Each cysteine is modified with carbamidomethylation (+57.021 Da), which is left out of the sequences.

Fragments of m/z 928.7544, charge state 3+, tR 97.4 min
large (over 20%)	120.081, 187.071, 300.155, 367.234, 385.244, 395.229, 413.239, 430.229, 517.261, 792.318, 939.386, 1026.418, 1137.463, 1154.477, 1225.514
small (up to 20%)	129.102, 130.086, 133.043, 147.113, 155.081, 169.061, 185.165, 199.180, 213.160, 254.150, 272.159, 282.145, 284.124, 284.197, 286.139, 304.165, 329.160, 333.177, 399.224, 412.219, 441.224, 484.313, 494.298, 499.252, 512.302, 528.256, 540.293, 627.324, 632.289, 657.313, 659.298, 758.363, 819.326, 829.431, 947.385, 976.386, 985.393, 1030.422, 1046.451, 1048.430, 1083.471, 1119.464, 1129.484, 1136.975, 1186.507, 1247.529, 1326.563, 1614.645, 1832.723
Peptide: EGLIVGFVHSMCQTAQSFCDSPGEK - 99%
PTMs: only the fixed ones
Chemical formula: C118H182N32O40S3
Monoisotopic mass: 2783.2353 Da
Precursor error: +2.2 ppm
Matched intensity: 76%
Cleavages seen: 18 of 24
Taxon: Homo sapiens
Residues the ladder does not order: E1-G2, G6-V8, S10-M11, C12-Q13, G23-E24
Fragment assignments: [(300.155, "b3"), (430.229, "y4"), (187.071, "b2"), (1026.418, "y9"), (517.261, "y5"), (792.318, "y7"), (939.386, "y8"), (1225.514, "y11"), (1154.477, "y10"), (413.239, "b4"), (120.081, "imm. F"), (395.229, "b4-H2O"), (385.244, "a4"), (169.061, "b2-H2O"), (632.289, "y6"), (282.145, "b3-H2O"), (284.124, "internal PGE"), (985.393, "y17(2+)"), (1186.507, "y21(2+)"), (1326.563, "y12"), (272.159, "a3"), (1136.975, "y20(2+)"), (1832.723, "y16"), (441.224, "internal GFVH"), (185.165, "internal IV-CO"), (333.177, "y3"), (512.302, "b5"), (412.219, "y4-H2O"), (133.043, "imm. C(cam)"), (147.113, "y1"), (284.197, "internal GLI"), (1614.645, "y14"), (499.252, "y5-H2O"), (304.165, "internal VGF"), (213.160, "internal IV"), (129.102, "y1-H2O"), (155.081, "internal PG"), (976.386, "y17-H2O(2+)"), (494.298, "b5-H2O"), (484.313, "a5"), (130.086, "y1-NH3")]

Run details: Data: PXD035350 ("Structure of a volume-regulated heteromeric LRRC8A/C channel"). Organisms in this study: Homo sapiens and Mus musculus. Proteins were digested with trypsin. The spectra were recorded on Orbitrap Exploris 480.